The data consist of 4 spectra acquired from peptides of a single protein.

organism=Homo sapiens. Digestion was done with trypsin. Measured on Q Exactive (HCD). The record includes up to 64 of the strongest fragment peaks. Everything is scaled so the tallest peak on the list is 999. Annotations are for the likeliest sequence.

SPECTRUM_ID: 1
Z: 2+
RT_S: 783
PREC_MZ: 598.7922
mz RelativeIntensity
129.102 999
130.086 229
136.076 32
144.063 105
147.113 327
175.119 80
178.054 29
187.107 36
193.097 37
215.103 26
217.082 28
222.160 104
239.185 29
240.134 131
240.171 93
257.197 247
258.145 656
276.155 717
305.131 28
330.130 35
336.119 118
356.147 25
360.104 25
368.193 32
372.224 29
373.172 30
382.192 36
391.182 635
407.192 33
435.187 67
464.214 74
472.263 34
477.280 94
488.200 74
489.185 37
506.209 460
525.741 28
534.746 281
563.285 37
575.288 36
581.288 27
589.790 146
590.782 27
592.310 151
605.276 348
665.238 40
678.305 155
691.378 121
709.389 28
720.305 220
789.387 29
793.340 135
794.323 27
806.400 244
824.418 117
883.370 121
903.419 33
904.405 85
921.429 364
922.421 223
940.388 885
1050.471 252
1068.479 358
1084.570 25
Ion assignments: 147.113 [y1], 276.155 [y2], 391.182 [y3], 506.209 [y4], 605.276 [y5], 720.305 [y6], 883.370 [y7], 940.388 [y8], 1068.479 [y9], 534.746 [y9(2+)], 257.197 [b2], 477.280 [b4], 592.310 [b5], 691.378 [b6], 806.400 [b7], 921.429 [b8], 1050.471 [b9], 525.741 [b9(2+)], 129.102 [y1-H2O], 130.086 [y1-NH3], 258.145 [y2-H2O], 373.172 [y3-H2O], 488.200 [y4-H2O], 489.185 [y4-NH3], 239.185 [b2-H2O], 240.171 [b2-NH3], 575.288 [b5-NH3], 903.419 [b8-H2O], 904.405 [b8-NH3], 589.790 [precursor-H2O(2+)], 187.107 [internal N[Deamidated]V-CO], 215.103 [internal N[Deamidated]V], 330.130 [internal N[Deamidated]VN[Deamidated]], 336.119 [internal GYN[Deamidated]], 360.104 [internal N[Deamidated]DE], 435.187 [internal GYN[Deamidated]V], 464.214 [internal KGYN[Deamidated]], 136.076 [immonium Y]
Ranked matches:
#1 KKGYN[Deamidated]VN[Deamidated]DEK | 99%

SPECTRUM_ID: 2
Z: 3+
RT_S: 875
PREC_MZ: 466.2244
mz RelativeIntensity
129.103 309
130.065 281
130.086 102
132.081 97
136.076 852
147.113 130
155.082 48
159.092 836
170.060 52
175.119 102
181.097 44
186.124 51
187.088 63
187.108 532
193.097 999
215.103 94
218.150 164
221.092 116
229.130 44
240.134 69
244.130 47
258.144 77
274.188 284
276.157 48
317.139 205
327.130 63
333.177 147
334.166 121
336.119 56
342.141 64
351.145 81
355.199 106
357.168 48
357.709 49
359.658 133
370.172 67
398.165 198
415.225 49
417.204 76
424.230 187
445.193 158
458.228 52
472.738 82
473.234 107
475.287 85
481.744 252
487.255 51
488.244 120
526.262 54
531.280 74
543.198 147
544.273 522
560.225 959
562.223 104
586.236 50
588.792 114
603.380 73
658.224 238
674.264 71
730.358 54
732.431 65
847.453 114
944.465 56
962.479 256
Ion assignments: 147.113 [y1], 276.157 [y2], 475.287 [y4], 603.380 [y5], 732.431 [y6], 847.453 [y7], 424.230 [y7(2+)], 962.479 [y8], 481.744 [y8(2+)], 531.280 [y9(2+)], 588.792 [y10(2+)], 221.092 [b2], 336.119 [b3], 129.103 [y1-H2O], 130.086 [y1-NH3], 258.144 [y2-H2O], 357.709 [y6-H2O(2+)], 415.225 [y7-H2O(2+)], 944.465 [y8-H2O], 472.738 [y8-H2O(2+)], 473.234 [y8-NH3(2+)], 193.097 [a2], 136.076 [immonium Y]
Ranked matches:
#1 GYN[Deamidated]VN[Deamidated]DEKAKEK | 99%

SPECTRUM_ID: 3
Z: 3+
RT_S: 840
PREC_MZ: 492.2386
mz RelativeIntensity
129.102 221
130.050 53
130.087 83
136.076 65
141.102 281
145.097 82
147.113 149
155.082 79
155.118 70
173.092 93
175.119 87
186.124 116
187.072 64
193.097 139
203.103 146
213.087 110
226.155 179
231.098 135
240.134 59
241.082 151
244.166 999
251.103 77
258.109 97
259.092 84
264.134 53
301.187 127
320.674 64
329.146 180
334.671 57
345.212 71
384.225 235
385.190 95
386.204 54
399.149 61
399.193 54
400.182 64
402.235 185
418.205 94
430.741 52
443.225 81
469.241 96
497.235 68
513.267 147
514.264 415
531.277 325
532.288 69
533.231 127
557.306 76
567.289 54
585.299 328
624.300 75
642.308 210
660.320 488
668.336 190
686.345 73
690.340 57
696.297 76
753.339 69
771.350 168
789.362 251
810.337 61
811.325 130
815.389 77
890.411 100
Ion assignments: 147.113 [y1], 244.166 [y2], 345.212 [y3], 402.235 [y4], 531.277 [y5], 660.320 [y6], 789.362 [y7], 890.411 [y8], 186.124 [b1], 386.204 [b3], 443.225 [b4], 514.264 [b5], 585.299 [b6], 686.345 [b7], 815.389 [b8], 129.102 [y1-H2O], 130.087 [y1-NH3], 226.155 [y2-H2O], 384.225 [y4-H2O], 513.267 [y5-H2O], 642.308 [y6-H2O], 771.350 [y7-H2O], 240.134 [b2-NH3], 497.235 [b5-NH3], 567.289 [b6-H2O], 668.336 [b7-H2O], 334.671 [b7-H2O(2+)], 399.193 [b8-H2O(2+)], 557.306 [a6], 145.097 [internal AT-CO], 155.082 [internal AT-H2O], 173.092 [internal AT], 187.072 [internal EG], 203.103 [internal TE-CO], 213.087 [internal TE-H2O], 231.098 [internal TE], 241.082 [internal EE-H2O], 258.109 [internal AEG], 259.092 [internal EE], 329.146 [internal AEGA]
Ranked matches:
#1 [Carbamidomethyl]-KAEGAATEEEGTPK | 90%

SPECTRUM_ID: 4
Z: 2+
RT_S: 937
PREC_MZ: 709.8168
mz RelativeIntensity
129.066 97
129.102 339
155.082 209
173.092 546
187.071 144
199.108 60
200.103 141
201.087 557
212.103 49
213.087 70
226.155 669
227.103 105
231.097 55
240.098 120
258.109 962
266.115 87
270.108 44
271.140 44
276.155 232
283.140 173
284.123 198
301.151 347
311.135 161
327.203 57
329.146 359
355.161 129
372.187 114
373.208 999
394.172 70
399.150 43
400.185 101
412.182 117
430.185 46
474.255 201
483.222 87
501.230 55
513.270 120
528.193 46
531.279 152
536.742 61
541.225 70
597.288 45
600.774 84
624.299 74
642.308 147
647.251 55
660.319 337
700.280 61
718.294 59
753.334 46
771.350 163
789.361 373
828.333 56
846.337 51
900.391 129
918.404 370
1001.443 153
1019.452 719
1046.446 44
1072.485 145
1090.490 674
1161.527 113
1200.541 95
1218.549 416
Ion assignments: 276.155 [y2], 373.208 [y3], 474.255 [y4], 531.279 [y5], 660.319 [y6], 789.361 [y7], 918.404 [y8], 1019.452 [y9], 1090.490 [y10], 1161.527 [y11], 1218.549 [y12], 201.087 [b2], 258.109 [b3], 329.146 [b4], 400.185 [b5], 501.230 [b6], 513.270 [y5-H2O], 642.308 [y6-H2O], 771.350 [y7-H2O], 900.391 [y8-H2O], 1001.443 [y9-H2O], 1072.485 [y10-H2O], 536.742 [y10-H2O(2+)], 1200.541 [y12-H2O], 600.774 [y12-H2O(2+)], 240.098 [b3-H2O], 311.135 [b4-H2O], 483.222 [b6-H2O], 173.092 [a2], 301.151 [a4], 372.187 [a5], 129.066 [internal GA], 187.071 [internal EG], 199.108 [internal TP], 200.103 [internal GAA], 213.087 [internal TE-H2O], 226.155 [internal PK], 231.097 [internal TE], 327.203 [internal TPK]
Ranked matches:
#1 AEGAATEEEGTPKE | 99%

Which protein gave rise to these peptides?
Brain acid soluble protein 1 (BASP1, P80723).

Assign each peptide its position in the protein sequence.
KKGYNVNDEK (9-18), GYNVNDEKAKEK (11-22), KAEGAATEEEGTPK (25-38), AEGAATEEEGTPKE (26-39).

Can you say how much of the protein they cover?
A total of 29 of 227 residues (13%).